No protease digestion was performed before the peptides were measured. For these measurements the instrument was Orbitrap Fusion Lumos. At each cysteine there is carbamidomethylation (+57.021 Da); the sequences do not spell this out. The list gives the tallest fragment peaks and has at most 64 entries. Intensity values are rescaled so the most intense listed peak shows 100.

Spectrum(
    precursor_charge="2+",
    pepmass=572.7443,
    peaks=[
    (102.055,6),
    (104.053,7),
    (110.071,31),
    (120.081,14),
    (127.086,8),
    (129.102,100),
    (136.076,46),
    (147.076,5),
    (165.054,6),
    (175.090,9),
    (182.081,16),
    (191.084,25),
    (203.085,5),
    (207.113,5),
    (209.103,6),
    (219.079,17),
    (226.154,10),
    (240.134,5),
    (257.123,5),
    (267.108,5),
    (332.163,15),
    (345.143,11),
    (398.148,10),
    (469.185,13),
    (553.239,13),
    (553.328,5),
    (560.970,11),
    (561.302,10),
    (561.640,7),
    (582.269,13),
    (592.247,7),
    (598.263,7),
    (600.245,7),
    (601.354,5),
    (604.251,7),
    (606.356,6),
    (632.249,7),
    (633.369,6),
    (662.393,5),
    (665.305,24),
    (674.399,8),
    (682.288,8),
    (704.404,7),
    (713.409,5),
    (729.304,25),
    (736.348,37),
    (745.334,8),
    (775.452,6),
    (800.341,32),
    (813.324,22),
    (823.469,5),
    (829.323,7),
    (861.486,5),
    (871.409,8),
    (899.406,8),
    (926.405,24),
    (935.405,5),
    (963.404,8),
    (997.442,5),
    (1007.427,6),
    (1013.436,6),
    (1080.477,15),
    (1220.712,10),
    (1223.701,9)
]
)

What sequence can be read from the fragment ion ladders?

The precursor at m/z 572.7443, charge 2+, has a neutral mass of 1143.474 Da.

y ladder, read from the C-terminal end, beginning with water plus a proton (19.018):
y1 182.081: +163.063 = Y
y2 345.143: +163.062 = Y
y4 553.239: +208.096 = a mass that would fit A + H
y5 682.288: +129.049 = E
y6 813.324: +131.036 = M
y7 926.405: +113.081 = L/I
y8 997.442: +71.037 = A
The gap from the last y ion to the whole peptide (MH+) is 147.04, which corresponds to M(+15.99)

b ladder (N-terminus first), start = proton (1.007):
b2 219.079: +218.072 = a mass that would fit A + M(+15.99), or M + S
b3 332.163: +113.084 = L/I
b5 592.247: +260.084 = a mass that would fit E + M
b6 729.304: +137.057 = H
b7 800.341: +71.037 = A
b8 963.404: +163.063 = Y
Going from the last b ion to the whole peptide (MH+ minus water): 163.07 = Y

This spectrum was matched to M[Oxidation]AIMEHAYY, which has a computed mass of 1143.473 Da. Caveat: nothing in these steps tells L from I.

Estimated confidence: 0.99
Fragment matches: 136.076: imm Y, 736.348: b_7-CH4SO, 800.341: b_7, 110.071: imm H, 729.304: b_6, 191.084: a_2, 665.305: b_6-CH4SO, 926.405: y_7, 813.324: y_6, 219.079: b_2, 182.081: y_1, 332.163: b_3, 553.239: y_4, 469.185: internal MEHA, 345.143: y_2, 398.148: internal MEH, 682.288: y_5, 963.404: b_8, 899.406: b_8-CH4SO, 104.053: imm M, 592.247: b_5, 102.055: imm E, 935.405: a_8, 997.442: y_8